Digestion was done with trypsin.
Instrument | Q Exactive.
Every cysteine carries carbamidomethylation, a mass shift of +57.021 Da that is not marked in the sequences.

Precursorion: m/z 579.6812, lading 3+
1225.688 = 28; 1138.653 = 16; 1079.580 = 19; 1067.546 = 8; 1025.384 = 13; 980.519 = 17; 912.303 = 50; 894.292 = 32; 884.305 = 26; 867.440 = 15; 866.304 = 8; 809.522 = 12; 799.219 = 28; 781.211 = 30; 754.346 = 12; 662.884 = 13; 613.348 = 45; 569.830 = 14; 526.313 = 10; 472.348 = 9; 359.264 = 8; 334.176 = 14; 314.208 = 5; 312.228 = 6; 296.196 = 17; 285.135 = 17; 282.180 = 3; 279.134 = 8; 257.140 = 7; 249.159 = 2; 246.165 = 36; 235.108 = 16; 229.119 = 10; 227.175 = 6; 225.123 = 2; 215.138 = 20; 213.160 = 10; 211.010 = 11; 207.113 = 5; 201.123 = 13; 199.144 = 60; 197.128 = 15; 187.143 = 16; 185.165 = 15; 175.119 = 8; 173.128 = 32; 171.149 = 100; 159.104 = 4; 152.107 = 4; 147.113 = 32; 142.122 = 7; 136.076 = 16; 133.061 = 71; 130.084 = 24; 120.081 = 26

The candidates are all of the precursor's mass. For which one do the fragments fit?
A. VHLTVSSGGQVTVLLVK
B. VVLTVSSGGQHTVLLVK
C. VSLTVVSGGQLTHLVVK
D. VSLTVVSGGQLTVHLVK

Option B.

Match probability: 0.99
Peak identities: 171.149 a(2) | 199.144 b(2) | 613.348 y(12)²⁺ | 147.113 y(1) | 1225.688 y(12) | 130.084 y(1)-NH3 | 296.196 internal VLT-H2O | 1138.653 y(11) | 569.830 y(11)²⁺ | 662.884 y(13)²⁺ | 809.522 y(7) | 526.313 y(10)²⁺ | 472.348 y(4) | 359.264 y(3) | 312.228 b(3) | 314.208 internal VLT